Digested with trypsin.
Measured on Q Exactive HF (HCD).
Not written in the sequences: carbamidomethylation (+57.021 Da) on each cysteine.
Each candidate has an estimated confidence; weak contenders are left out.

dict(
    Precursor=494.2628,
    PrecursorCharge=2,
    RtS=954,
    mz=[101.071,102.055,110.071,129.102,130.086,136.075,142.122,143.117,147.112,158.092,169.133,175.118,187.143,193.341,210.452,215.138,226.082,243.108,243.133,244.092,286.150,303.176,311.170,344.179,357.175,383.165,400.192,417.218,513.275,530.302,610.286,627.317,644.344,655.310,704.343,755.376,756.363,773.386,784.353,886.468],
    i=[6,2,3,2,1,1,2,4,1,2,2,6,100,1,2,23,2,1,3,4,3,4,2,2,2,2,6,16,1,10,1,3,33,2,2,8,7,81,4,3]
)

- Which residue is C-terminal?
  Arginine (R).

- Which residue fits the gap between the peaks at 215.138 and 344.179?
  Subtraction gives 129.041, which matches the residue mass of glutamate (E) (129.043).

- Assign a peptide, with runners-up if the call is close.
  TLENINQR, 0.99

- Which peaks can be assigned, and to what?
  - 101.07: Q immonium
- 102.06: E immonium
- 158.09: y1-NH3
- 175.12: y1
- 187.14: a2
- 215.14: b2
- 226.08: EN-H2O internal
- 243.11: NQ internal
- 243.13: LE internal
- 244.09: EN internal
- 286.15: y2-NH3
- 303.18: y2
- 344.18: b3
- 357.18: LEN internal
- 400.19: y3-NH3
- 417.22: y3
- 513.28: y4-NH3
- 530.30: y4
- 627.32: y5-NH3
- 644.34: y5
- 755.38: y6-H2O
- 756.36: y6-NH3
- 773.39: y6
- 886.47: y7

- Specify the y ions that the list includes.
  y1, y2, y3, y4, y5, y6 and y7.

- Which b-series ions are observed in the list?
  b2 and b3.

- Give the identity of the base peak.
  m/z 187.143 = a2; the first 2 residues (TL), charge 1+, minus CO.